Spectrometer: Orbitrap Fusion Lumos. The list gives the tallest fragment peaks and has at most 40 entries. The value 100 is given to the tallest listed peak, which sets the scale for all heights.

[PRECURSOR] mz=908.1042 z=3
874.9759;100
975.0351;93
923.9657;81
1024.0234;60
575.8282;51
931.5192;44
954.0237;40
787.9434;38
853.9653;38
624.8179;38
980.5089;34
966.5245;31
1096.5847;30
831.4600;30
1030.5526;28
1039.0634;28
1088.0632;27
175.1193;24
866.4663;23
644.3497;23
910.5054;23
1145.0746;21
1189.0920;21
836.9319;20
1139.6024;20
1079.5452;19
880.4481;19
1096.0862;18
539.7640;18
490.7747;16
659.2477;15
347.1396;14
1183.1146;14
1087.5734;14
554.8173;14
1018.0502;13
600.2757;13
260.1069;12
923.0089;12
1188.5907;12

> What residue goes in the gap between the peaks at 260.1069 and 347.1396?
That is a gap of 87.0327, so it matches serine (S) (residue mass 87.0320).

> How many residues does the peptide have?
It contains 25 residues.

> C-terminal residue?
That is arginine (R).

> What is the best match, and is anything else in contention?
AGMSSNQSISSPVLDAVPRT[Phospho]PSRER 90% / AGMSSNQSISSPVLDAVPRTPS[Phospho]RER 10%

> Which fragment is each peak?
y1 at 175.1193; y5 at 644.3497; y8^2 at 539.7640; y10^2 at 624.8179; y14^2 at 836.9319; y15^2 at 880.4481; y16^2 at 923.9657; y17^2 at 980.5089; y18^2 at 1024.0234; y19^2 at 1088.0632; y20^2 at 1145.0746; y21^2 at 1188.5907; b3 at 260.1069; b4 at 347.1396; y8-H3PO4^2 at 490.7747; y10-H3PO4^2 at 575.8282; y14-H3PO4^2 at 787.9434; y15-H3PO4^2 at 831.4600; y16-H3PO4^2 at 874.9759; y17-H3PO4^2 at 931.5192; y18-H3PO4^2 at 975.0351; y19-H3PO4^2 at 1039.0634; y20-H3PO4^2 at 1096.0862; y21-H3PO4^2 at 1139.6024; y22-H3PO4^2 at 1183.1146; b7-NH3 at 659.2477; y20-H3PO4^2 M+1 at 1096.5847; y21^2 M+1 at 1189.0920